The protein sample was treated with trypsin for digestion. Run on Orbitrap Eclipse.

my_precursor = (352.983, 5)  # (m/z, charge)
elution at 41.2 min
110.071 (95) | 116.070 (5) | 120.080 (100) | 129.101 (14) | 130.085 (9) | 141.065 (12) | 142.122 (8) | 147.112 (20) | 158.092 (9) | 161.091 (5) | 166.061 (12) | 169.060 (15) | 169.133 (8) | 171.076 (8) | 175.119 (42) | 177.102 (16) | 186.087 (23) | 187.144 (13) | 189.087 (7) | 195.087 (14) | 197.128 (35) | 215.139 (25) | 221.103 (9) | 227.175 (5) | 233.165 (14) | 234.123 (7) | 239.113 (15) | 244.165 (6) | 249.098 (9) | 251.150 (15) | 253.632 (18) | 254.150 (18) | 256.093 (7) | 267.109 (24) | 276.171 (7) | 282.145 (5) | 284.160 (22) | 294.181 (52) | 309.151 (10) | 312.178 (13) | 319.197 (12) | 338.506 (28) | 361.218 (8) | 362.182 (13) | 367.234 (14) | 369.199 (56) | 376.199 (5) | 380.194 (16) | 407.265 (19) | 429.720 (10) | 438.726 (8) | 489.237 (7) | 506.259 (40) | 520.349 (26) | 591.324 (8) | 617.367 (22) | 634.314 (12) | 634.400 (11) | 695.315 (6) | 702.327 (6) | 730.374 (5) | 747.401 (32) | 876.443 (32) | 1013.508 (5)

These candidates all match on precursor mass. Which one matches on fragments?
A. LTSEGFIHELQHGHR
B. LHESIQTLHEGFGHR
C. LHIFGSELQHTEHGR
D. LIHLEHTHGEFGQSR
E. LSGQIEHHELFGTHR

A = LTSEGFIHELQHGHR.

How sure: 99%
Fragment assignments:
* 110.071 = imm H
* 120.080 = imm F
* 158.092 = y1-NH3
* 161.091 = int. TS-CO
* 171.076 = int. TS-H2O
* 175.119 = y1
* 187.144 = a2
* 189.087 = int. TS
* 195.087 = int. HG
* 197.128 = b2-H2O
* 215.139 = b2
* 239.113 = int. HE-CO
* 249.098 = int. HE-H2O
* 251.150 = int. IH
* 253.632 = y4(2+)
* 267.109 = int. HE
* 284.160 = b3-H2O
* 309.151 = y5-NH3(2+)
* 312.178 = y2
* 338.506 = y8(3+)
* 362.182 = int. IHE-H2O
* 369.199 = y3
* 376.199 = y9(3+)
* 380.194 = int. IHE
* 429.720 = y7-H2O(2+)
* 438.726 = y7(2+)
* 489.237 = y4-NH3
* 506.259 = y4
* 634.314 = y5
* 747.401 = y6
* 876.443 = y7
* 1013.508 = y8